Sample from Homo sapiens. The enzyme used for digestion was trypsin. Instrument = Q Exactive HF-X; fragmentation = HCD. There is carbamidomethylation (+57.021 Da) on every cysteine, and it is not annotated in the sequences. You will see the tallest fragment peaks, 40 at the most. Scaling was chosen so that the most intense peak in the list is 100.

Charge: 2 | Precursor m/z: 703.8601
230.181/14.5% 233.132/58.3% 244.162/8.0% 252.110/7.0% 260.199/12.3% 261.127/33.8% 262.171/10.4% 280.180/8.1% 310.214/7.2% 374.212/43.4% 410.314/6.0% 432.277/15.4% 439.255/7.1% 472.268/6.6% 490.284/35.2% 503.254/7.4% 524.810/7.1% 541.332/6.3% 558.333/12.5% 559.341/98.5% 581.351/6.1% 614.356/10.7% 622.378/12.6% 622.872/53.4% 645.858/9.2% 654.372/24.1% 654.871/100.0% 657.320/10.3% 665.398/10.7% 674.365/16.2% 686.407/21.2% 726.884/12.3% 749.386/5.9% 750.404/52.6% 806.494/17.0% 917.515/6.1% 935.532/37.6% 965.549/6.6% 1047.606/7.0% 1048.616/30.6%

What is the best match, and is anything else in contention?
M(+15.99)LIEK(+4.03)DPS(+79.97)LEK(+4.03) (99%)

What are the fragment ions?
- 233.132: a(2)
- 261.127: b(2)
- 262.171: y(2)-H2O
- 280.180: y(2)
- 310.214: b(3)-CH4SO
- 374.212: b(3)
- 439.255: b(4)-CH4SO
- 490.284: internal IEK(+4.03)D
- 503.254: b(4)
- 524.810: y(9)-H3PO4²⁺
- 559.341: y(5)-H3PO4
- 581.351: y(10)-H3PO4²⁺
- 654.871: parent-H3PO4²⁺
- 657.320: y(5)
- 674.365: y(6)-H3PO4
- 686.407: b(6)-CH4SO
- 750.404: b(6)
- 806.494: y(7)-H3PO4
- 935.532: y(8)-H3PO4
- 1048.616: y(9)-H3PO4

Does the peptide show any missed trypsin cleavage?
Missed sites: 0.

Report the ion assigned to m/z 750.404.
m/z 750.404 is due to b(6), that is, the first 6 residues (MLIEKD), charge 1+.

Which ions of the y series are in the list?
y2 and y5.